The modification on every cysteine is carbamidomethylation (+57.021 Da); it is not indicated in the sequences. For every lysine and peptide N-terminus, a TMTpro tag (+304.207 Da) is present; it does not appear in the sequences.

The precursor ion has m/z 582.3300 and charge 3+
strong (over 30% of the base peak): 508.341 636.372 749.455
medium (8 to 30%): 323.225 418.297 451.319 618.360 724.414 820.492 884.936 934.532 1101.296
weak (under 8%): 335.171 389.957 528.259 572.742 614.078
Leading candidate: LMSLANSSEGK (99%)
Mods: only the fixed ones; Calculated mass: 1743.9686 Da; Backbone bonds with an ion: 8 of 10; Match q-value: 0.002; From protein: Thyroid receptor-interacting protein 11 (TRIP11, Q15643); Location: 1768-1778; Species: Homo sapiens; Neutral mass: 1743.968 Da; Stretches of unproven order: M2-S3, S8-E9
Fragment annotation: b(1) 418.297, y(1) 451.319, y(2) 508.341, b(3)-18 618.360, b(3) 636.372, y(4) 724.414, b(4) 749.455, b(5) 820.492, b(6) 934.532

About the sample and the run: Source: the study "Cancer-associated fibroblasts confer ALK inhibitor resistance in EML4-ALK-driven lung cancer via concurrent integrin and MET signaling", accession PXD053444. The sample derives from Homo sapiens. The study asks how cancer-associated fibroblasts make EML4-ALK-driven non-small cell lung cancer cells resistant to ALK kinase inhibitors. Cell-type-specific labelling with amino acid precursors (CTAP) was combined with TMTpro 16-plex expression proteomics to compare cancer cells in monoculture and in coculture with fibroblasts, treated with vehicle (DMSO) or an ALK inhibitor, with 4 replicates each. All runs here are high-pH fractions of one multiplexed pool. The sample: run type: fraction series; extract: whole proteome (no phospho-enrichment); tmt channels: vehicle (DMSO) or ALK inhibitor (AL1), monoculture or coculture with fibroblasts, 4 replicates each; fraction: 22. Enzyme used for proteolysis: trypsin. MS/MS acquired on Q Exactive.